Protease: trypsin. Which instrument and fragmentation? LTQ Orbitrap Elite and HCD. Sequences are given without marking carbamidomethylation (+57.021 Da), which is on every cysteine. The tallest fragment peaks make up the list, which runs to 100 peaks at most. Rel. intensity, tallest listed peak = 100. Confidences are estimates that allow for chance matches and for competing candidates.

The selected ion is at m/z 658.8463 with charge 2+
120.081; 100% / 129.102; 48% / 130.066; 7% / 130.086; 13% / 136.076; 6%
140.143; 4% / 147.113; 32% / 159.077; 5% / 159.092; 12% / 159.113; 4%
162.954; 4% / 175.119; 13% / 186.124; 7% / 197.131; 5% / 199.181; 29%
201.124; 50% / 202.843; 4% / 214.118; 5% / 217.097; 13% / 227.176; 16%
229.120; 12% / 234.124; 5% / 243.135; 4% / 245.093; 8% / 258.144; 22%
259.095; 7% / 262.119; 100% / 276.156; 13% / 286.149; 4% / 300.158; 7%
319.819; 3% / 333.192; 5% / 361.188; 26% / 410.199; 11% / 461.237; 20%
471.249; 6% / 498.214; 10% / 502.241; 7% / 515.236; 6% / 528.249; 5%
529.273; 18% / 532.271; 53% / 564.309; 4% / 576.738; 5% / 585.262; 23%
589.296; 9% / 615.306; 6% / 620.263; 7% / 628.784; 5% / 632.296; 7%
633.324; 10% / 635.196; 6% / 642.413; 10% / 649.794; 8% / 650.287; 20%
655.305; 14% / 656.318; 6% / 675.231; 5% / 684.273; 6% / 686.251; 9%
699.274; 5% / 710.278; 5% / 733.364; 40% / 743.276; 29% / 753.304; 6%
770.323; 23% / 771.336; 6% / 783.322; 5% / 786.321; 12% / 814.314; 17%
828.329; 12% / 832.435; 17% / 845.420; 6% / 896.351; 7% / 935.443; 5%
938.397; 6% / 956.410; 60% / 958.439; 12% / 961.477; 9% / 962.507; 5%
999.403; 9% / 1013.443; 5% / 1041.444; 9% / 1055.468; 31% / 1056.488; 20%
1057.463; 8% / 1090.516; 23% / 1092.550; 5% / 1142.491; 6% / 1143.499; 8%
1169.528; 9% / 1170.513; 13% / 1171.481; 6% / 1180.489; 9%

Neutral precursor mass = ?
The expression (m/z − 1.00728) × 2 evaluates to 1315.678 Da.

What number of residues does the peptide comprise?
11 residues long.

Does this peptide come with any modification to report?
No modification to report.

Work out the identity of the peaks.
120.081 imm(F), 733.364 y6, 199.181 a2, 1090.516 y9, 529.273 y4, 832.435 y7, 227.176 b2, 175.119 y1, 961.477 y8, 471.249 int IEEV, 286.149 y2-18

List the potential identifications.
{"IIEEVGFPQER": 0.99}